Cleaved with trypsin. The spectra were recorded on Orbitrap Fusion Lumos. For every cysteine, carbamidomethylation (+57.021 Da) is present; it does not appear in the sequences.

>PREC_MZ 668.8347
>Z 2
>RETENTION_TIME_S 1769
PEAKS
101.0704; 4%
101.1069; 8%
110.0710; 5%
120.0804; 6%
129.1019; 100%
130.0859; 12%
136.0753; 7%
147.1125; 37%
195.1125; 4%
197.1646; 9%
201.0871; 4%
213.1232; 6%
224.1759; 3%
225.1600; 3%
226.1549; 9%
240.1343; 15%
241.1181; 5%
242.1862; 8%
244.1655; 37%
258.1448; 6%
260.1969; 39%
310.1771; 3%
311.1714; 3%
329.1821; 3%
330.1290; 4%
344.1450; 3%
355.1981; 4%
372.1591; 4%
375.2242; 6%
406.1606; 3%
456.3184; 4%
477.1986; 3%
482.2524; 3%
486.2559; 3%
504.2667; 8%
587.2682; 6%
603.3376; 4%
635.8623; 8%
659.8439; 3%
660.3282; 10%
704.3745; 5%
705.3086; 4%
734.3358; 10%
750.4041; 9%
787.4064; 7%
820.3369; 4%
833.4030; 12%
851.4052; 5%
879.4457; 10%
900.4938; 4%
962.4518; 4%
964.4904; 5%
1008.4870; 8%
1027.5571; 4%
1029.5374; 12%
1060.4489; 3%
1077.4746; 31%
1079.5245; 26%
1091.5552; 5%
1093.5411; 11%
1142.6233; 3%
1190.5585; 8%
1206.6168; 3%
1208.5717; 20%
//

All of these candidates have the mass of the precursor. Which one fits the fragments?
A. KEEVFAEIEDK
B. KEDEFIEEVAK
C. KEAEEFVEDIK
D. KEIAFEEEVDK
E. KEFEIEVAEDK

(C)
Matched b and y ions: 10 for A, 6 for B, 18 for C, 5 for D and 5 for E.

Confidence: 99%
Matched peaks: 101.1069 is a1, 120.0804 is imm(F), 129.1019 is y1-H2O, 130.0859 is y1-NH3, 147.1125 is y1, 201.0871 is internal-EA, 240.1343 is b2-H2O, 241.1181 is b2-NH3, 258.1448 is b2, 260.1969 is y2, 311.1714 is b3-H2O, 329.1821 is b3, 330.1290 is internal-EAE, 344.1450 is internal-VED, 375.2242 is y3, 406.1606 is internal-EEF, 477.1986 is internal-AEEF, 486.2559 is y4-H2O, 504.2667 is y4, 587.2682 is b5, 603.3376 is y5, 660.3282 is precursor-NH3²⁺, 734.3358 is b6, 750.4041 is y6, 833.4030 is b7, 879.4457 is y7, 962.4518 is b8, 1008.4870 is y8, 1060.4489 is b9-NH3, 1077.4746 is b9, 1079.5245 is y9, 1190.5585 is b10, 1208.5717 is y10
Probable co-eluting peptide: KIEIM[+15.9949]ANFQPK (2+), giving 242.1862 is b2, 244.1655 is y2, 704.3745 is y6, 851.4052 is y7, 964.4904 is y8, 1091.5552 is b9, 1093.5411 is y9, 1206.6168 is y10